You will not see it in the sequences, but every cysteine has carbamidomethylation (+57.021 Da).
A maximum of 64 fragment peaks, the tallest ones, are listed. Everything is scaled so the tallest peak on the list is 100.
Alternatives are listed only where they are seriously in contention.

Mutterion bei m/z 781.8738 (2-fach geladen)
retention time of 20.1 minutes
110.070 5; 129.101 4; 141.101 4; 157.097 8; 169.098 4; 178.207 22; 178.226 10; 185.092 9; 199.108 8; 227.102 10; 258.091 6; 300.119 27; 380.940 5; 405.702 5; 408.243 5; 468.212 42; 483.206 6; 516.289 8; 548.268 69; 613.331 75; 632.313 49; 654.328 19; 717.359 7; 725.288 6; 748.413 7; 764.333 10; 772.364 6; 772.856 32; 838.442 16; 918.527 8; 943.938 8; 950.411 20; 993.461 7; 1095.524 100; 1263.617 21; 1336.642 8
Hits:
- SPDPAPCGPAPPGNTK [85%]
- none of these [15%]
Chemical formula: C66H103N19O23S
Monoisotopic mass: 1561.7195 Da
Error: +8.7 ppm
Share of listed intensity explained: 76%
Backbone bonds with an ion: 5 of 15
Termini: one end was not made by the enzyme
Assigned peaks:
110.070 5 <?>; 129.101 4 <y1-H2O>; 141.101 4 <int. PA-CO>; 157.097 8 <a2>; 169.098 4 <int. PA>; 178.207 22 <?>; 178.226 10 <?>; 185.092 9 <b2>; 199.108 8 <?>; 227.102 10 <?>; 258.091 6 <int. PC>; 300.119 27 <b3>; 380.940 5 <?>; 405.702 5 <?>; 408.243 5 <?>; 468.212 42 <b5>; 483.206 6 <int. PAPCG>; 516.289 8 <?>; 548.268 69 <y11^2+>; 613.331 75 <y6>; 632.313 49 <y13^2+>; 654.328 19 <?>; 717.359 7 <?>; 725.288 6 <b7>; 748.413 7 <?>; 764.333 10 <?>; 772.364 6 <?>; 772.856 32 <prec-H2O^2+>; 838.442 16 <y9>; 918.527 8 <?>; 943.938 8 <?>; 950.411 20 <b10>; 993.461 7 <?>; 1095.524 100 <y11>; 1263.617 21 <y13>; 1336.642 8 <?>

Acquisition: Sample details: run type: standard; material: synthetic tryptic peptide pool. Peptides were fragmented with HCD and the spectra were recorded on Orbitrap Fusion ETD. Origin: chemical peptide synthesis.